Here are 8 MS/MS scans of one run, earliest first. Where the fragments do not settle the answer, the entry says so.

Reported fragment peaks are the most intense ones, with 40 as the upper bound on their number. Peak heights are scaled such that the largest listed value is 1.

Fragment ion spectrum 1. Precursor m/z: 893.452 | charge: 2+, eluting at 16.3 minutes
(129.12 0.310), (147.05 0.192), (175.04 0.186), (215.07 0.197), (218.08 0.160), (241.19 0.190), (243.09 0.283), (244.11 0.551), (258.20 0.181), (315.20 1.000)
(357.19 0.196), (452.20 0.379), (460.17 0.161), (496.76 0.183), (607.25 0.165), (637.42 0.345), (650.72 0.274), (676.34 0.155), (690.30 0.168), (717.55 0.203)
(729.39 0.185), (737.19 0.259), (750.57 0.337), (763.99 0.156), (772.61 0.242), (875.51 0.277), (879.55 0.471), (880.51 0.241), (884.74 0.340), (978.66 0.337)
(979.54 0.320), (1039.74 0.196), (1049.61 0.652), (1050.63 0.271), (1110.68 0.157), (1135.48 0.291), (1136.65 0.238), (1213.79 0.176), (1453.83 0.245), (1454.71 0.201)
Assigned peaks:
- y(1)-H2O, 129.12
- y(1), 147.05
- a(2), 215.07
- y(2), 218.08
- b(2), 243.09
- y(3), 315.20
- b(3), 357.19
- y(4), 452.20
- b(4), 460.17
- y(6), 637.42
- b(6), 737.19
- y(7), 750.57
- y(14)^2+, 772.61
- y(8), 879.55
- y(8) isotope, 880.51
- parent-H2O^2+, 884.74
- y(9), 978.66
- y(10), 1049.61
- y(10) isotope, 1050.63
- b(13)-H2O, 1453.83
Top candidate: LENCNYAVELGKHPAK (90%)

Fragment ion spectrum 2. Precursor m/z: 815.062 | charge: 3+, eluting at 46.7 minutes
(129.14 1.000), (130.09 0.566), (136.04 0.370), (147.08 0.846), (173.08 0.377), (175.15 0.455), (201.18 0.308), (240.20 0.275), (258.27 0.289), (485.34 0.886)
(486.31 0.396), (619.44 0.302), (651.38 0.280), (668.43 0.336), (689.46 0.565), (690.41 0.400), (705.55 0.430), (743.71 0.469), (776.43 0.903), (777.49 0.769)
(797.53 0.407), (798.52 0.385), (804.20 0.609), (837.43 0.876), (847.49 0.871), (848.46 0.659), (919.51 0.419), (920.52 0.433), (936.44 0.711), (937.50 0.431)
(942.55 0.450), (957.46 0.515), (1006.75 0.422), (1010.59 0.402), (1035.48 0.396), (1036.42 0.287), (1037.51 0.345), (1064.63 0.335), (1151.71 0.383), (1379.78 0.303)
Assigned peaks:
- immonium Y, 136.04
- y(1), 175.15
- b(5), 619.44
- y(5), 651.38
- b(14)^2+, 804.20
- y(7), 837.43
- b(8), 920.52
- y(8), 936.44
- y(8) isotope, 937.50
- b(9), 1035.48
- b(9) isotope, 1036.42
- y(9), 1064.63
Top candidate: GRYEITAEDSQEKVADEISFR (90%)

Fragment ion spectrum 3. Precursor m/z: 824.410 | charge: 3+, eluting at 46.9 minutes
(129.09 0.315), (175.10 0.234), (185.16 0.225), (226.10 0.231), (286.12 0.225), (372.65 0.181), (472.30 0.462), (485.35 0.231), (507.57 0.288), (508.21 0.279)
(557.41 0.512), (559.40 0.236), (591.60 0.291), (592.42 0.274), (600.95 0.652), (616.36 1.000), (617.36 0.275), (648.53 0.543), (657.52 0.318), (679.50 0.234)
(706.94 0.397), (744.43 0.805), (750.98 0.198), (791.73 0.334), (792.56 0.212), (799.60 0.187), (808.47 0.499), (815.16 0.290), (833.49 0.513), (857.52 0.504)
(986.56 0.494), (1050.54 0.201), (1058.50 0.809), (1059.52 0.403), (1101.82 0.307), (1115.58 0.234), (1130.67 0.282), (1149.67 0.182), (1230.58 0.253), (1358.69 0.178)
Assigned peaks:
- y(1)-H2O, 129.09
- y(8)^2+, 507.57
- b(10)^2+, 600.95
- b(12)^2+, 679.50
- b(7), 857.52
- y(18)^2+, 1050.54
Top candidate: EENLQENSQEVGTYMLLKFAK (50%) or GVWSGEYSFEKEEELVELLAR with an M+1 precursor (5%)
More than one peptide fits the precursor and some of the fragments.

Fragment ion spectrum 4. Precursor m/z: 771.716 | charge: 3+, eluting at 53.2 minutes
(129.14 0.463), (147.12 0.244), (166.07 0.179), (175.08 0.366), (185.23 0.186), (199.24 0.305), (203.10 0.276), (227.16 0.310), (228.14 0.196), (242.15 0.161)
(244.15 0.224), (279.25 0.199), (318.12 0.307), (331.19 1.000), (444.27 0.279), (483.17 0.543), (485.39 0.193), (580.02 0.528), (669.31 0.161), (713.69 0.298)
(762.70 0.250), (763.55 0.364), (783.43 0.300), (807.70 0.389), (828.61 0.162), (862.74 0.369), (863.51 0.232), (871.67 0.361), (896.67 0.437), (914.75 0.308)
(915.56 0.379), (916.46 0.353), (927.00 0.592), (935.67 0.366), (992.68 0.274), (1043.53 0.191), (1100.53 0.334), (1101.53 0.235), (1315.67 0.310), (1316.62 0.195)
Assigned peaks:
- y(1)-H2O, 129.14
- y(1), 147.12
- b(3)^2+, 166.07
- a(2), 175.08
- b(2), 203.10
- b(3), 331.19
- b(4), 444.27
- y(5), 669.31
- y(6), 783.43
- y(14)^2+, 807.70
- y(15)^2+, 871.67
- y(7), 896.67
- y(16)^2+, 935.67
- y(8), 1043.53
- y(9), 1100.53
- y(9) isotope, 1101.53
- y(11), 1315.67
- y(11) isotope, 1316.62
Top candidate: SDQLQQAVQSQGFINYCQKK (90%)

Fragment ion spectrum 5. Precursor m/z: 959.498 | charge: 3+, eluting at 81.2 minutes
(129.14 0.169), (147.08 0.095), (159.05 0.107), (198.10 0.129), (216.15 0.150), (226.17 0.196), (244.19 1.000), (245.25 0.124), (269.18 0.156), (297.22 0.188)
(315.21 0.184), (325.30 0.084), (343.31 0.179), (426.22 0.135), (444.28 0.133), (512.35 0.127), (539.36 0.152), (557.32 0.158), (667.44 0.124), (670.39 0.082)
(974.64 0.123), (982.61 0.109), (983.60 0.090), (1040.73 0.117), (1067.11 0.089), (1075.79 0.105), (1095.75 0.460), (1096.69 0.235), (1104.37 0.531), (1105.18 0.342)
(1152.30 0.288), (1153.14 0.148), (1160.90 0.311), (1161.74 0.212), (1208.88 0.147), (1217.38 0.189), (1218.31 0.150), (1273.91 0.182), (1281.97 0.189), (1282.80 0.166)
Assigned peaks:
- b(2), 129.14
- y(1), 147.08
- b(3)-H2O, 198.10
- b(3), 216.15
- y(2)-H2O, 226.17
- y(2), 244.19
- b(4)-H2O, 297.22
- b(4), 315.21
- y(3)-H2O, 325.30
- y(3), 343.31
- b(5)-H2O, 426.22
- b(5), 444.28
- b(6)-H2O, 539.36
- b(6), 557.32
- y(6), 667.44
- b(7), 670.39
- y(20)^2+, 1075.79
- y(21)^2+, 1104.37
- y(22)^2+, 1160.90
- y(23)^2+, 1217.38
- y(24)^2+, 1281.97
Top candidate: AGSVELLGAM[+15.9949]AYCAPKQLSSCLPNIVPK (90%)

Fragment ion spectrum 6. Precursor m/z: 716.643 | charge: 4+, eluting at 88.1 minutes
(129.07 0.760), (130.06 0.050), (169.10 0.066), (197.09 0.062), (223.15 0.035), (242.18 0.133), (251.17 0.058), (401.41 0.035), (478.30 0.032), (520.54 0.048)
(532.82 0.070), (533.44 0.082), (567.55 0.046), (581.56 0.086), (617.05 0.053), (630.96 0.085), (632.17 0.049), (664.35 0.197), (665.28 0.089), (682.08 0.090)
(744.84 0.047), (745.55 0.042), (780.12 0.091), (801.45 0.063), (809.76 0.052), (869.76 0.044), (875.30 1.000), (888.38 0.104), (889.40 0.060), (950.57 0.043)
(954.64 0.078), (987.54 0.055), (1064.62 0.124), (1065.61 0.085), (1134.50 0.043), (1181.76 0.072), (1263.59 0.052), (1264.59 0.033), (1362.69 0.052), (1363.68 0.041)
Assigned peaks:
- b(2), 242.18
- y(7)^2+, 401.41
- y(6), 664.35
- y(6) isotope, 665.28
- y(12)^2+, 682.08
- y(14)^2+, 780.12
- y(7), 801.45
- y(21)^3+, 809.76
- y(8), 888.38
- y(8) isotope, 889.40
- y(9), 987.54
- y(10), 1134.50
- y(11), 1263.59
- y(11) isotope, 1264.59
- y(12), 1362.69
- y(12) isotope, 1363.68
Top candidate: LKPVELRELLNPVVEFVSHPSTTCR (90%)

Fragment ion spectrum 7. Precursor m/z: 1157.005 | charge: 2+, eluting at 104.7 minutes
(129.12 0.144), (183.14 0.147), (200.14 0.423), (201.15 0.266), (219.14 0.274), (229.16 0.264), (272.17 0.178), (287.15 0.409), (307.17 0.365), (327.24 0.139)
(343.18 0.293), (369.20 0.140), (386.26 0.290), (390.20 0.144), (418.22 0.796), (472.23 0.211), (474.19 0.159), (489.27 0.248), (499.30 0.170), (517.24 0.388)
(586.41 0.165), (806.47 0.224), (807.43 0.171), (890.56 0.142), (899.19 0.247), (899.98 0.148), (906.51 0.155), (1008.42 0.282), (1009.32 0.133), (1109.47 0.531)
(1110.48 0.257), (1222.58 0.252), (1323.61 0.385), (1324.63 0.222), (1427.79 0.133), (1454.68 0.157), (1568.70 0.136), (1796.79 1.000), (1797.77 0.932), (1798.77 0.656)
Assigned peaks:
- b(2), 219.14
- b(3)-H2O, 272.17
- a(4), 390.20
- b(4), 418.22
- a(5), 489.27
- b(5)-H2O, 499.30
- b(5), 517.24
- y(4), 586.41
- y(15)^2+, 899.19
- y(8), 1008.42
- y(8) isotope, 1009.32
- y(9), 1109.47
- y(9) isotope, 1110.48
- y(10), 1222.58
- y(11), 1323.61
- y(11) isotope, 1324.63
- y(12), 1454.68
- y(13), 1568.70
- y(15), 1796.79
- y(15) isotope, 1797.77
Top candidate: MSAQVPMNMTITGCMMTFYR (90%)

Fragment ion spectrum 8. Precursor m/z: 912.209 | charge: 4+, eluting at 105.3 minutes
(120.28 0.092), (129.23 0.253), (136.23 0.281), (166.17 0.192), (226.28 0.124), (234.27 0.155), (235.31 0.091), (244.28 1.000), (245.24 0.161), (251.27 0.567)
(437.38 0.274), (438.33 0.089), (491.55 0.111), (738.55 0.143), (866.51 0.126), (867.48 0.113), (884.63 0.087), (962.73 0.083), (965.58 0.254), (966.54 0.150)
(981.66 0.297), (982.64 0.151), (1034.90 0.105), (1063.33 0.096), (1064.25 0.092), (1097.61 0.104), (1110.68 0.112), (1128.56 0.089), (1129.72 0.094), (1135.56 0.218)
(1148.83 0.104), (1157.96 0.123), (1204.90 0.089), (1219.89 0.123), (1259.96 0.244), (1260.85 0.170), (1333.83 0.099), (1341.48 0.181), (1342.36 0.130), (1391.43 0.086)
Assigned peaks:
- immonium F, 120.28
- y(1)-H2O, 129.23
- immonium Y, 136.23
- y(2)-H2O, 226.28
- y(2), 244.28
- b(2), 251.27
- b(3), 437.38
- b(3) isotope, 438.33
- y(9)^2+, 491.55
- b(6), 866.51
- y(8), 884.63
- b(7), 965.58
- b(7) isotope, 966.54
- y(9), 981.66
- y(9) isotope, 982.64
- y(19)^2+, 1034.90
- b(17)^2+, 1063.33
- y(10), 1110.68
- b(8), 1128.56
- y(21)^2+, 1157.96
- b(20)^2+, 1204.90
- y(23)^2+ or b(21)-H2O^2+, 1259.96
- y(24)^2+, 1341.48
Top candidate: IHWWENVYGFDMSCIKDVAIKEPLVDVVDPK (90%)

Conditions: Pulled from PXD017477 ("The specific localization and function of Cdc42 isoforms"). The sample originates from Homo sapiens. Conditions of this sample: strain: HEK; material: cell lysate; extract: GFP-Trap immunoprecipitation, on-bead trypsin/LysC digest; time: 2 days after transfection. Proteolysis: trypsin. The mass spectrometer used was Orbitrap Fusion, with HCD as the fragmentation method. Fragments were measured at unit resolution, so match them within 0.5 m/z.